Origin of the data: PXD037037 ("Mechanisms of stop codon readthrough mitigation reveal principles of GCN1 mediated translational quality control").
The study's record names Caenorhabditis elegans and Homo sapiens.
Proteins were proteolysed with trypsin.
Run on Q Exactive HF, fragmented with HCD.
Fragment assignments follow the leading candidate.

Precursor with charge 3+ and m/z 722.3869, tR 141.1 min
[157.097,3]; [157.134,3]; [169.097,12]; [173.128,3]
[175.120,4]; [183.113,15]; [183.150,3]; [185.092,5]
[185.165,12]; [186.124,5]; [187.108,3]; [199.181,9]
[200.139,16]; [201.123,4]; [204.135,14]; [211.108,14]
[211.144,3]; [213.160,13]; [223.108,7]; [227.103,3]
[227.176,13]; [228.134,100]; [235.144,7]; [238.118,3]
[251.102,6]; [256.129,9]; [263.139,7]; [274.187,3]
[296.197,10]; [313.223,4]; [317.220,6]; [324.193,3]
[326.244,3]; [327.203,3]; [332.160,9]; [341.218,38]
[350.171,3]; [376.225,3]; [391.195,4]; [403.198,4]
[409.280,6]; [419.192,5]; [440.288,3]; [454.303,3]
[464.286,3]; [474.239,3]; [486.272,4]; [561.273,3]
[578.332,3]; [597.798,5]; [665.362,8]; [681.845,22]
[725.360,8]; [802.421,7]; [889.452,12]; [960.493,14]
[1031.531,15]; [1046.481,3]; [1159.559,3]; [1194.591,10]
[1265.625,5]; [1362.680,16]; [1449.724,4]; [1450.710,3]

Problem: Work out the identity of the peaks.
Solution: y2 = 204.135, y3 = 317.220, y4 = 464.286, y5 = 578.332, y6 = 665.362, y7 = 802.421, y8 = 889.452, y9 = 960.493, y10 = 1031.531, y11 = 1194.591, y11(2+) = 597.798, y12 = 1265.625, y13 = 1362.680, y13(2+) = 681.845, y14 = 1449.724, y14(2+) = 725.360, b2 = 228.134, b3 = 341.218, b4 = 454.303, y2-H2O = 186.124, y2-NH3 = 187.108, b2-NH3 = 211.108, b3-NH3 = 324.193, a2 = 200.139, a3 = 313.223, internal SP-CO = 157.097, internal PA = 169.097, internal SP = 185.092, internal LV-CO = 185.165, internal IL-CO = 199.181, internal LV = 213.160, internal YS-CO = 223.108, internal IL = 227.176, internal VY-CO = 235.144, internal SPA-H2O = 238.118, internal YS = 251.102, internal SPA = 256.129, internal VY = 263.139, internal ILV = 326.244, internal PAY = 332.160, internal VYS = 350.171, internal LVY = 376.225, internal PAYA = 403.198, internal YSPA = 419.192, internal NILV = 440.288

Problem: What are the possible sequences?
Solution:
1) LNILVYSPAYAASHSNFLGK: 0.99